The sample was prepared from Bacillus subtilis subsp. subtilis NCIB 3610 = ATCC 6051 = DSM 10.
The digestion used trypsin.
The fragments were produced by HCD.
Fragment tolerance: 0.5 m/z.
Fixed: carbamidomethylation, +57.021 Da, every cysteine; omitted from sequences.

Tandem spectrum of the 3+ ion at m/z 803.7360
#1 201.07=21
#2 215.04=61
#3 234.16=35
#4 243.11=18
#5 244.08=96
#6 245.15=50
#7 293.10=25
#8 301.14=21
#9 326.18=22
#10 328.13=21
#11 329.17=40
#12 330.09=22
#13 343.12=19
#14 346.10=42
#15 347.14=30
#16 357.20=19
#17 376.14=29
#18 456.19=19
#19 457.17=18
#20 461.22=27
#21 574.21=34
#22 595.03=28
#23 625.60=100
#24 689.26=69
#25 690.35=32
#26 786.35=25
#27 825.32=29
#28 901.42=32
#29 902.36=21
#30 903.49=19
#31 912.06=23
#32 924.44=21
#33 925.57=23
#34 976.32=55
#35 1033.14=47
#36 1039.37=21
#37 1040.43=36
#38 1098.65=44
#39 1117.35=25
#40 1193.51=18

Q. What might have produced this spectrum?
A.
  DVMLEEERDVYEVLDLNISK, very high

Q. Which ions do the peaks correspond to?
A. 215.04 b2 | 234.16 y2 | 328.13 b3-H2O | 329.17 y3-H2O | 346.10 b3 | 347.14 y3 | 461.22 y4 | 574.21 y5 | 689.26 y6 | 901.42 y8 | 902.36 y8 M+1 | 976.32 y16^2 | 1117.35 b9 | 1193.51 y10

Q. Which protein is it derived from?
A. ATP phosphoribosyltransferase (hisG, O34520), residues 75 to 94.

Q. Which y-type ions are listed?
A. y2, y3, y4, y5, y6, y8, y10 and y16.

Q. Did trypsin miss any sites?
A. 1, namely after R8.

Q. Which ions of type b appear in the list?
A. b2, b3 and b9.